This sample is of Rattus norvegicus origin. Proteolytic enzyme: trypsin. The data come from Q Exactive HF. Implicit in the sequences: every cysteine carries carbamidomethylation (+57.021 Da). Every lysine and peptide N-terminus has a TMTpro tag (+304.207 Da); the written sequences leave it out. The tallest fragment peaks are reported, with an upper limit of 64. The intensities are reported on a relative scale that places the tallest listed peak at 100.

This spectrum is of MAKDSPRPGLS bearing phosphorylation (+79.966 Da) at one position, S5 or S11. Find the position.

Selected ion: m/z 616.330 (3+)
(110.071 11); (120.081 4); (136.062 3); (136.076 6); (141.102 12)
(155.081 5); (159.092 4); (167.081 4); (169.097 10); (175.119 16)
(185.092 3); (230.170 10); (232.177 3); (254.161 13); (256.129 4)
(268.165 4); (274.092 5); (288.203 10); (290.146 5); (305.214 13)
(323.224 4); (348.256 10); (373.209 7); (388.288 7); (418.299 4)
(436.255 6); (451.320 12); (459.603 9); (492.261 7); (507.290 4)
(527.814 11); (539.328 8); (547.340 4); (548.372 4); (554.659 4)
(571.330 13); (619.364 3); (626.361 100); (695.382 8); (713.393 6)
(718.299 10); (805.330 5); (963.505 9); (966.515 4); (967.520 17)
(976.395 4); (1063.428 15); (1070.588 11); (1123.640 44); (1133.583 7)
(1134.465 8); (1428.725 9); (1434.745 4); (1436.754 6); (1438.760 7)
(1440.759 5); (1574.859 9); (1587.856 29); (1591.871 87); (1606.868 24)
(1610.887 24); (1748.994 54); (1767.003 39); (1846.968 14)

Localization to S5 is in line with y4+ at 373.209 and y6+ at 626.361; localization to S11 is not. It is on S5, making the peptide MAKDS(ph)PRPGLS.

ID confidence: 0.99
Peak annotations:
ion	m/z
internal PGL	268.165
intact tag	305.214
y4+	373.209
b1+	436.255
b2+	507.290
b4++	527.814
y6+	626.361
y7-H3PO4+	695.382
b5-H3PO4+	1123.640
precursor+	1846.968